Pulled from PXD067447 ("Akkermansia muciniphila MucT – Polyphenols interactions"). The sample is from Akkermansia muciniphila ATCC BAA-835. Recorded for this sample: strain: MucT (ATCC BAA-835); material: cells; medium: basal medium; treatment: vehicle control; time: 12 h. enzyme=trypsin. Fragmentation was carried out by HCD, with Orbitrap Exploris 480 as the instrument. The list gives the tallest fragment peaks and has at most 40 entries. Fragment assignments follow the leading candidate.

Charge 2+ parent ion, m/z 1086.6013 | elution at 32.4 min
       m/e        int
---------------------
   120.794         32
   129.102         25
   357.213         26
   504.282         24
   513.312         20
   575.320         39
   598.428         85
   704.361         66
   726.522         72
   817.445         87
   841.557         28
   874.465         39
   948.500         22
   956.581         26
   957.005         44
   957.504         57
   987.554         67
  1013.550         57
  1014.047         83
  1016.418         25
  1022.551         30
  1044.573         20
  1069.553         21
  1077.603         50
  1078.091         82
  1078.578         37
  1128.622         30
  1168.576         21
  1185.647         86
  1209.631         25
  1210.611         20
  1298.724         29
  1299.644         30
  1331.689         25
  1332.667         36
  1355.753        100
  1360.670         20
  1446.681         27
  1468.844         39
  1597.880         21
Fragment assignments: y1-H2O (129.102), b3 (357.213), b4 (504.282), b5 (575.320), y5 (598.428), b6 (704.361), y6 (726.522), b7 (817.445), y7 (841.557), b8 (874.465), b18-NH3++ (948.500), y8 (956.581), b18++ (957.005), b18++ M+1 (957.504), b9 (987.554), b19++ (1013.550), y19-NH3++ (1014.047), y19++ (1022.551), b10 (1044.573), p-H2O++ (1077.603), p-NH3++ (1078.091), y10 (1128.622), y11 (1185.647), y12 (1298.724), y13 (1355.753), b14 (1446.681), y14 (1468.844), y15 (1597.880)
Suggested sequence: KDIFAELGLGGDDDKPKILK
Probability: 99%
Molecular formula: C98H162N24O31; Calculated mass: 2171.1838 Da; Explained intensity: 81%; Bond coverage: 15 of 19; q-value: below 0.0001; Protein match: Small ribosomal subunit protein uS11 (rpsK, B2UNG4); Position in protein: 44-63; Organism: Akkermansia muciniphila; Observed mass: 2171.188 Da